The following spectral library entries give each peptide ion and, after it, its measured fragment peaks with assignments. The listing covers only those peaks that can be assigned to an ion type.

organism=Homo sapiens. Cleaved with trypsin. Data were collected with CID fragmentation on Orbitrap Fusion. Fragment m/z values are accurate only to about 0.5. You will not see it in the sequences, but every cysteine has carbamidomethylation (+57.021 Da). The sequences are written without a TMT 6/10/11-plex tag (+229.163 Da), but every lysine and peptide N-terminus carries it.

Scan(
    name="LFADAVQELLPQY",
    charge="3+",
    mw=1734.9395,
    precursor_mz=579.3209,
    mz_values=np.array([1330.80,1329.89,891.38,890.38,847.68,846.67,777.97,763.39,762.46,747.35,665.60,634.23,633.23,609.16,552.65,521.25,520.16,487.72,423.87,408.12,407.09,390.13,182.03]),
    intensity_values=np.array([0.071,0.077,0.066,0.105,0.060,0.167,0.053,0.049,0.110,0.123,1.000,0.034,0.072,0.766,0.464,0.080,0.179,0.026,0.339,0.107,0.315,0.033,0.031]),
    label=["b10 isotope","b10","y7 isotope","y7","b6 isotope","b6","b12^2","y6 isotope","y6","b5","b10^2","y5 isotope","y5","b9^2","b8^2","y4 isotope","y4","b7^2","b6^2","y3 isotope","y3","y3-NH3","y1"]
)
Conf.: 99%

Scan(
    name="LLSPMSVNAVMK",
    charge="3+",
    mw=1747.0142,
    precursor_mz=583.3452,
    mz_values=np.array([958.59,957.57,840.50,686.81,621.49,607.44,606.33,577.24,571.74,536.37,508.19,507.29,470.26,456.27,377.30,376.25]),
    intensity_values=np.array([0.018,0.040,0.021,0.588,1.000,0.041,0.201,0.185,0.446,0.042,0.078,0.401,0.095,0.025,0.057,0.323]),
    label=["b7 isotope","b7","b6-H2O","b11^2","b10^2","y3 isotope","y3","prec-H2O^3","b9^2","b8^2","y2 isotope","y2","b7-H2O^2","b2","y1 isotope","y1"]
)
Conf.: 99%